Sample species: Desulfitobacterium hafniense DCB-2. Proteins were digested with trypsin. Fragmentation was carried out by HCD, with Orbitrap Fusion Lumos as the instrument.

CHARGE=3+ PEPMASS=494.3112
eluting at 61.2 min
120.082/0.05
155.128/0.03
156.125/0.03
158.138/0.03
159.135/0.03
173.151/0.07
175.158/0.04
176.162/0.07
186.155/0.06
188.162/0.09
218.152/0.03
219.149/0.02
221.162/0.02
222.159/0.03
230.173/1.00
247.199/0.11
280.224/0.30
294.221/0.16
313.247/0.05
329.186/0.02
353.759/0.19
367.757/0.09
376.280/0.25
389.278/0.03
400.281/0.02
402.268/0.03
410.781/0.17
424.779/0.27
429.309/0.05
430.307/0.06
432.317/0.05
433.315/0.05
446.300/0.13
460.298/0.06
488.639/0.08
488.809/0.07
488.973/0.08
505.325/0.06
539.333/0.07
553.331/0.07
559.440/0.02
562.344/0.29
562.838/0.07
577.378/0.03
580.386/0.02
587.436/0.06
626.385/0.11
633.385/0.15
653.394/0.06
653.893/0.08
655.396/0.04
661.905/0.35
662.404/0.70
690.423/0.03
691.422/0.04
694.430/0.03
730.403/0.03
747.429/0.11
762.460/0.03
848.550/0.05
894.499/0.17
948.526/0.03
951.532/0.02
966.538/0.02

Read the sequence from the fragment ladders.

The precursor m/z of 494.3112 at charge 3+ translates to a neutral mass of 1479.912 Da.

With water plus a proton (19.018) as the starting point, the y ladder from the C-terminus reads:
y1 376.280: +357.262 = K(+229.16)
y2 505.325: +129.045 = E
y3 562.344: +57.019 = G
y4 633.385: +71.041 = A
y5 747.429: +114.044 = N
y6 894.499: +147.070 = F
MH+ minus the last y ion: 586.42 = K(+229.16) with the terminal +229.16

b ions, from the N-terminus, starting at a proton (1.007):
b1 587.436: +586.429 = K(+229.16) with the terminal +229.16
b3 848.550: +261.114 = a mass that would fit F + N

The matched sequence, [+229.1629]-K[+229.1629]FNAGEK[+229.1629], has a theoretical mass of 1479.902 Da.

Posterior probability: 99%
Peaks accounted for: y1 376.28, y2 505.33, y3 562.34, y4 633.39, y5 747.43, y6 894.50, b1 587.44, b1(2+) 294.22, b2(2+) 367.76, b3 848.55, b3(2+) 424.78, b4(2+) 460.30, b5(2+) 488.81, b6(2+) 553.33, y5-17 730.40, a1 559.44, precursor-17(3+) 488.64, immonium F 120.08, whole tag 230.17, precursor-17(3+) M+1 488.97